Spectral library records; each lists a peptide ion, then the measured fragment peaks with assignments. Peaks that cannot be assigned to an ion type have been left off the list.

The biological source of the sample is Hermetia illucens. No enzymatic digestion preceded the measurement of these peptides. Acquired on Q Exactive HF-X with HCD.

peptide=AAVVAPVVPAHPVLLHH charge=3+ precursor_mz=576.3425
m/z: 143.082 | rel: 27 | ion: b(2) / m/z: 156.077 | rel: 95 | ion: y(1) / m/z: 242.150 | rel: 100 | ion: b(3) / m/z: 268.166 | rel: 35 | ion: internal-VAP / m/z: 270.182 | rel: 12 | ion: internal-AVV / m/z: 275.125 | rel: 12 | ion: y(2)-H2O / m/z: 293.135 | rel: 11 | ion: y(2) / m/z: 296.197 | rel: 35 | ion: internal-PVV / m/z: 306.156 | rel: 20 | ion: internal-PAH / m/z: 313.225 | rel: 11 | ion: a(4)
m/z: 341.221 | rel: 23 | ion: b(4) / m/z: 367.234 | rel: 25 | ion: internal-VVAP / m/z: 510.791 | rel: 37 | ion: y(9)^2 / m/z: 658.383 | rel: 13 | ion: y(12)^2 / m/z: 715.425 | rel: 42 | ion: y(6) / m/z: 1020.575 | rel: 65 | ion: y(9)
Probability: 99%

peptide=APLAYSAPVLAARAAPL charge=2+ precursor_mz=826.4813
m/z: 136.076 | rel: 27 | ion: immonium Y / m/z: 141.102 | rel: 20 | ion: a(2) / m/z: 169.097 | rel: 38 | ion: b(2) / m/z: 169.133 | rel: 6 | ion: internal-PV-CO / m/z: 197.129 | rel: 4 | ion: internal-PV / m/z: 211.144 | rel: 22 | ion: y(2)-H2O / m/z: 229.155 | rel: 18 | ion: y(2) / m/z: 235.108 | rel: 4 | ion: internal-AY / m/z: 240.134 | rel: 8 | ion: internal-AAP / m/z: 264.170 | rel: 8 | ion: b(3)-H2O
m/z: 268.165 | rel: 4 | ion: internal-APV / m/z: 282.181 | rel: 57 | ion: b(3) / m/z: 325.224 | rel: 14 | ion: a(4) / m/z: 353.218 | rel: 36 | ion: b(4) / m/z: 445.246 | rel: 10 | ion: internal-PLAY / m/z: 488.288 | rel: 15 | ion: a(5) / m/z: 516.283 | rel: 8 | ion: b(5) / m/z: 585.304 | rel: 7 | ion: b(6)-H2O / m/z: 598.368 | rel: 5 | ion: y(6) / m/z: 603.316 | rel: 6 | ion: b(6)
m/z: 669.407 | rel: 9 | ion: y(7) / m/z: 674.353 | rel: 4 | ion: b(7) / m/z: 978.610 | rel: 100 | ion: y(10) / m/z: 1049.650 | rel: 28 | ion: y(11) / m/z: 1136.681 | rel: 51 | ion: y(12) / m/z: 1299.744 | rel: 36 | ion: y(13) / m/z: 1370.784 | rel: 19 | ion: y(14) / m/z: 1423.803 | rel: 5 | ion: b(15) / m/z: 1483.865 | rel: 8 | ion: y(15)
Probability: 99%